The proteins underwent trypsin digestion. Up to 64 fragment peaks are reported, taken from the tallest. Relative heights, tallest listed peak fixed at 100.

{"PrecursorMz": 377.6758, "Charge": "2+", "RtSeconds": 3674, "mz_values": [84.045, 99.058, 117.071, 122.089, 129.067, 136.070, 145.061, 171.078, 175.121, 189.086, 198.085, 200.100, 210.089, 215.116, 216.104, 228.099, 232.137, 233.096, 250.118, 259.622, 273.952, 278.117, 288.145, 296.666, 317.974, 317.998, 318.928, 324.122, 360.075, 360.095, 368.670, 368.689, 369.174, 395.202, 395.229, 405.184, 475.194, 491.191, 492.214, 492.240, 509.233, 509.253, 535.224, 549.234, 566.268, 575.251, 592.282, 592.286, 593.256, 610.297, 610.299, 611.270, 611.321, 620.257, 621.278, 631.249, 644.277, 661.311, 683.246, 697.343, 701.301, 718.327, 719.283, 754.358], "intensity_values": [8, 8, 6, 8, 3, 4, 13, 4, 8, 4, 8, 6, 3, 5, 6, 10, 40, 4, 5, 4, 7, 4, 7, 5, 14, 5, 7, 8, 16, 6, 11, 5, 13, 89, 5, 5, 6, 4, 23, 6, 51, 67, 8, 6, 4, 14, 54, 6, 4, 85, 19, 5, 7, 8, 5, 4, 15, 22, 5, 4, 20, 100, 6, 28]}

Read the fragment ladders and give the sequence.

From precursor m/z 377.6758 and charge 2+, the neutral mass comes to 753.337 Da.

Reading the y ions from the C-terminus, with water plus a proton (19.018) as the start:
y1 175.121: +156.103 = R
y2 232.137: +57.016 = G
y3 395.202: +163.065 = Y
y4 509.253: +114.051 = N
y5 610.297: +101.044 = T
Delta (MH+ - last y): 144.05 = a mass that would fit G + S

That gives <gap 144.05>TNYGR; these steps do not settle the rest.

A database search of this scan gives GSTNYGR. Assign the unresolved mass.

Gap 144.05 -> GS (144.053)
Total: 753.341 Da calculated, 753.337 Da from the precursor.

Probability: 98%
Matched peaks:
- 145.061: b2
- 171.078: internal ST-H2O
- 175.121: y1
- 189.086: internal ST
- 215.116: y2-NH3
- 228.099: b3-H2O
- 232.137: y2
- 250.118: internal NY-CO
- 278.117: internal NY
- 368.670: precursor-H2O++
- 395.202: y3
- 492.214: y4-NH3
- 509.253: y4
- 592.282: y5-H2O
- 593.256: y5-NH3
- 610.297: y5